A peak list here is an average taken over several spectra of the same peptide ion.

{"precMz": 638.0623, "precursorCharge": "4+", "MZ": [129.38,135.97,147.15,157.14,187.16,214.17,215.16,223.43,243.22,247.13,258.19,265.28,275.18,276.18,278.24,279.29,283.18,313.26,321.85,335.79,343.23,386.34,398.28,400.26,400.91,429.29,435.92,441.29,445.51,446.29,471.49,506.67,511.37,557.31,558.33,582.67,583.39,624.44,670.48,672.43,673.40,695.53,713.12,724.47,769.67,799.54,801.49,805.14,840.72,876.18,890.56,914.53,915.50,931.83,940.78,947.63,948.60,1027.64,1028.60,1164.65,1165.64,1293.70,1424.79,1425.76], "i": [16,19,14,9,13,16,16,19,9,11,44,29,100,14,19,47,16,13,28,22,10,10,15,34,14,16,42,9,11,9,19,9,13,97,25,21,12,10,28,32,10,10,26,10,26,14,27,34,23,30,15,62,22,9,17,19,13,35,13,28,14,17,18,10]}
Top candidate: HHPGQIEAAAIMEHILEGSSYMK (confidence 99%)
Chemical formula: C111H173N31O34S2
Theoretical neutral mass: 2548.2203 Da
Bonds covered: 18 of 22
Fragment assignments:
| m/z | ion |
|---|---|
| 147.15 | y1 |
| 215.16 | b4++ |
| 275.18 | b2 |
| 278.24 | y2 |
| 279.29 | b5++ |
| 335.79 | b6++ |
| 400.26 | b7++ |
| 429.29 | b4 |
| 435.92 | b8++ |
| 441.29 | y3 |
| 471.49 | b9++ |
| 511.37 | y4-NH3 |
| 557.31 | b5 |
| 558.33 | b5 13C |
| 670.48 | b6 |
| 672.43 | y6 |
| 673.40 | y6 13C |
| 713.12 | y12++ |
| 769.67 | y13++ |
| 799.54 | b7 |
| 801.49 | y7 |
| 805.14 | y14++ |
| 840.72 | y15++ |
| 876.18 | y16++ |
| 914.53 | y8 |
| 915.50 | y8 13C |
| 940.78 | y17++ |
| 1027.64 | y9 |
| 1028.60 | y9 13C |
| 1164.65 | y10 |
| 1165.64 | y10 13C |
| 1293.70 | y11 |
| 1424.79 | y12 |
| 1425.76 | y12 13C |

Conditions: The biological material was derived from Zea mays. Fragmentation | HCD. Fragments were measured at unit resolution, so match them within 0.5 m/z.